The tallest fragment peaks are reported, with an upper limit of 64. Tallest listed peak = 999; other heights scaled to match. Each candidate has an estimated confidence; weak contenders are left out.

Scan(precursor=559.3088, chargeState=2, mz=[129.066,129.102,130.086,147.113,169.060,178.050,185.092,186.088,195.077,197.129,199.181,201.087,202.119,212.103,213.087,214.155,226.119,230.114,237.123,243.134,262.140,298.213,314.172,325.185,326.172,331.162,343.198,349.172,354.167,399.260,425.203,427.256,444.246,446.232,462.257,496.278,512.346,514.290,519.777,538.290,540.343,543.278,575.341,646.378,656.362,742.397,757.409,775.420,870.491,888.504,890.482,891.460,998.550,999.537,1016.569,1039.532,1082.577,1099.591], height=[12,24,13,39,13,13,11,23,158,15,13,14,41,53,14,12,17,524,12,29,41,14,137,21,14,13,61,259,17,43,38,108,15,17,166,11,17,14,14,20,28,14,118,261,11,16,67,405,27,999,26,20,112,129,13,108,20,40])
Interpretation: TQLEALISDK (99%)
PTMs: none | Theoretical neutral mass: 1116.6027 Da | Residues the ladder does not order: none
Annotated peaks: y1-H2O = 129.102, y1-NH3 = 130.086, y1 = 147.113, internal EA = 201.087, a2 = 202.119, b2-H2O = 212.103, b2-NH3 = 213.087, b2 = 230.114, internal LE = 243.134, y2 = 262.140, internal ALI = 298.213, internal LEA = 314.172, b3-H2O = 325.185, b3-NH3 = 326.172, y3-H2O = 331.162, b3 = 343.198, y3 = 349.172, internal LEAL = 427.256, y4-H2O = 444.246, y4 = 462.257, b5 = 543.278, y5 = 575.341, y6 = 646.378, b6 = 656.362, y7-H2O = 757.409, y7 = 775.420, y8-H2O = 870.491, y8 = 888.504, y9-H2O = 998.550, y9-NH3 = 999.537, y9 = 1016.569

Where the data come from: Species listed for the study: Spodoptera frugiperda and Trichoplusia ni. The sample: strain: High Five; material: cells; extract: tryptic peptides, high pH reversed-phase prefractionated; method: MaxQuant Andromeda peak list, HCD FTMS. Enzyme used for proteolysis: trypsin. Fragment peaks have been charge-reduced to 1+ wherever their charge could be determined.